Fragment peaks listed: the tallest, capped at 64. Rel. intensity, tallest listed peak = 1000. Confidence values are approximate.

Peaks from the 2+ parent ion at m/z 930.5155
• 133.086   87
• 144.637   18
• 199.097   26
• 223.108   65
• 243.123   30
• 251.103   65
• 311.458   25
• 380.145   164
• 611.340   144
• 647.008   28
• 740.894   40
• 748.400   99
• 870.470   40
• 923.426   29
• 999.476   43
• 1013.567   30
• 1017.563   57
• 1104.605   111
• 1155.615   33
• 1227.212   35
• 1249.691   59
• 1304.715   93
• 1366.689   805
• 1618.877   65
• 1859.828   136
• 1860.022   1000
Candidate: AGLGSGLSLSGLVHPELSR(+10.01)
Conf.: strong, 90%
Lower-ranked matches: none close
Chemical formula: C74[13C]6H136N20[15N]4O26
Theoretical neutral mass: 1859.0140 Da
Bonds covered: 7 of 18
Protein match: Very long-chain specific acyl-CoA dehydrogenase, mitochondrial (ACADVL, P49748)
Species: Homo sapiens
Precursor neutral mass: 1859.016 Da
Peak labels:
1860.022: precursor
611.340: y5
1104.605: y10
748.400: y6
1304.715: y12
1618.877: y16
1249.691: b14
1017.563: y9
1013.567: b12

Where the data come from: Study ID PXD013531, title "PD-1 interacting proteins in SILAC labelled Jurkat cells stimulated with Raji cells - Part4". The sample derives from Homo sapiens. Experimental condition: strain: Jurkat T cells with heavy-labelled Raji B cells; material: PD-1-OST affinity-purified complexes from cell lysate; extract: Strep-Tactin affinity purification. The digesting enzyme was trypsin. Spectrometer: Orbitrap Fusion Lumos. The peak lists were processed by MaxQuant, which moves fragments of known charge to their 1+ m/z.